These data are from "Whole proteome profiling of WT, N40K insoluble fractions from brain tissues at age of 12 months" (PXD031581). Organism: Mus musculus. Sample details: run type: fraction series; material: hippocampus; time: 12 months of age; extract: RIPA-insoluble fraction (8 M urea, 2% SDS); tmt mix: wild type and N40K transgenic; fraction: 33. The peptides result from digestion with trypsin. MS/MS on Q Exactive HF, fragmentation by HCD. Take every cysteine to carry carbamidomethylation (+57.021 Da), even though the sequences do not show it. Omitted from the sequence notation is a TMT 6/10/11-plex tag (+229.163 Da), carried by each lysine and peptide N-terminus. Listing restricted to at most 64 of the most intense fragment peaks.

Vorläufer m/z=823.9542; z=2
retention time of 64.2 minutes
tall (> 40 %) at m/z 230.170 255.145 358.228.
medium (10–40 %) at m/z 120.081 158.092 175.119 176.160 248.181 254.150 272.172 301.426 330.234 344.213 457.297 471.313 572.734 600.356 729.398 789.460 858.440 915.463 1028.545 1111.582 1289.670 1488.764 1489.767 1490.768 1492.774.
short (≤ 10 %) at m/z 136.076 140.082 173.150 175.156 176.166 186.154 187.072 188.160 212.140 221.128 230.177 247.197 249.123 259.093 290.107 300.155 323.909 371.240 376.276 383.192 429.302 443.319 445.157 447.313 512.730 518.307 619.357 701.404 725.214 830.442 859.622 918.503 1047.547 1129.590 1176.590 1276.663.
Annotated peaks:
175.12: y1
272.17: y2
371.24: y3
518.31: y4
619.36: y5
789.46: y7
918.50: y8
1047.55: y9
1176.59: y10
1289.67: y11
358.23: b1
471.31: b2
600.36: b3
729.40: b4
858.44: b5
915.46: b6
1028.55: b7
1129.59: b8
1276.66: b9
158.09: y1-NH3
255.15: y2-NH3
1111.58: b8-H2O
330.23: a1
443.32: a2
701.40: a4
830.44: a5
187.07: internal EG
221.13: internal TF-CO
249.12: internal TF
259.09: internal EE
300.16: internal EGI
445.16: internal EEEG
120.08: Imm-F
230.17: cleaved tag
Candidates, best first:
1. QLEEEGITFVPR (confidence 99%)
PTMs: only the fixed ones | Theoretical neutral mass: 1645.8878 Da | Intensity explained: 67% | Source protein: SEC14-like protein 1 (Sec14l1, A8Y5H7) | Protein's organism: Mus musculus | Order taken from the database: none